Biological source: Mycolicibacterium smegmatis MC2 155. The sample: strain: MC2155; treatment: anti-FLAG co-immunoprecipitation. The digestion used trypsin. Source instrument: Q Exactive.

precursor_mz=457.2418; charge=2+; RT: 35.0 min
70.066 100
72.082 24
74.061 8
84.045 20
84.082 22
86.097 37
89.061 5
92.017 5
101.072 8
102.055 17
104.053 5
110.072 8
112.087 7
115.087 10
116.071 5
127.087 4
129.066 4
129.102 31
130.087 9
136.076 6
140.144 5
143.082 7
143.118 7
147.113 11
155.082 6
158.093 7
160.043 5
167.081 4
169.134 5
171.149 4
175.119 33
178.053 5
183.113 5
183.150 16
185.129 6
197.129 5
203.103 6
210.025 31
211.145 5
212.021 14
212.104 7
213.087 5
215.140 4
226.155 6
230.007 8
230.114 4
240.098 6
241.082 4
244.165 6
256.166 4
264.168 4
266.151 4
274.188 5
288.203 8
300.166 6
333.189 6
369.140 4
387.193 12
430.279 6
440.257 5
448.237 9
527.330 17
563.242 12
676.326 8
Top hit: QEEPGVVR
Est. probability: 95%
Other contenders: -
Modifications: none
Intensity explained: 41%
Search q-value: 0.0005
From protein: X-Pro dipeptidyl-peptidase-like protein (MSMEI_2581, I7G909)
Location: 186-193
Order not shown by the fragments: Q1-E3, G5-V6
Peak labels: Imm-P at 70.07 | Imm-V at 72.08 | Imm-E-H2O at 84.05 | a_1 at 101.07 | Imm-E at 102.06 | Imm-R-NH3 at 112.09 | y_1-NH3 at 158.09 | y_1 at 175.12 | a_2 at 230.11 | b_2-H2O at 240.10 | b_2-NH3 at 241.08 | internal GVV at 256.17 | y_5^2 at 264.17 | y_2 at 274.19 | b_3-H2O at 369.14 | y_4 at 430.28 | prec-H2O^2 at 448.24 | y_5 at 527.33